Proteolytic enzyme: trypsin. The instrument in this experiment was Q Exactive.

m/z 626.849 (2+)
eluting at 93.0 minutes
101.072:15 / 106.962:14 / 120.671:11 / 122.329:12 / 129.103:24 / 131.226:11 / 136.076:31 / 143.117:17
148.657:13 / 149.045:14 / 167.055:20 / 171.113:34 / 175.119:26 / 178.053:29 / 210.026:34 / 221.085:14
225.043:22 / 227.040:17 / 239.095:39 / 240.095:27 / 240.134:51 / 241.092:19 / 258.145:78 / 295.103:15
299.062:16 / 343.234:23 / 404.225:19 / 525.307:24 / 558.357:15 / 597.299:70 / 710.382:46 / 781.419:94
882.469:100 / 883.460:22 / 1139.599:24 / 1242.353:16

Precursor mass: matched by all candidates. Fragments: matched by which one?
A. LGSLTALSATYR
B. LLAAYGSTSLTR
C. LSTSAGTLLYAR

Candidate A. Compare the matched b and y ions: 8 for A, 2 for B and 2 for C.

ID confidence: 99%
Fragment annotation:
136.076,Imm-Y
143.117,a2
171.113,b2
175.119,y1
240.134,b3-H2O
258.145,b3
525.307,b6-H2O
597.299,y5
710.382,y6
781.419,y7
882.469,y8
1139.599,y11